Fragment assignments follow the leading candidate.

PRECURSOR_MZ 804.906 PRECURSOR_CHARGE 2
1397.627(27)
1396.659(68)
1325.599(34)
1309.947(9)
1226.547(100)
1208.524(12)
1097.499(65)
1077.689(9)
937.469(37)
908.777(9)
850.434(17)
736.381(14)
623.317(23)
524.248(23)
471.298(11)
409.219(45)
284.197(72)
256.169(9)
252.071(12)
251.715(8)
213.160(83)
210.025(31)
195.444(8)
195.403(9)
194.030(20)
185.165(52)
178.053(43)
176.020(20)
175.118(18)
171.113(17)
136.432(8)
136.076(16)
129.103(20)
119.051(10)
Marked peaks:
ion	m/z
imm. Y	136.076
internal AV	171.113
y1	175.118
a2	185.165
b2	213.160
b3	284.197
y3	409.219
y4	524.248
y5	623.317
y7	850.434
y8	937.469
y9	1097.499
y10-18	1208.524
y10	1226.547
y11	1325.599
y12	1396.659
Interpretation: VIAVEC(+57.02)SNIVDYAR (confidence 0.99)
Modifications: carbamidomethylation on C6; Monoisotopic mass: 1607.7977 Da; Share of listed intensity explained: 71%; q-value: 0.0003; Residues whose order the peaks leave open: V1-I2, N8-I9, Y12-A13

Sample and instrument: Peptides were generated by digestion with trypsin. Setup: Q Exactive, HCD.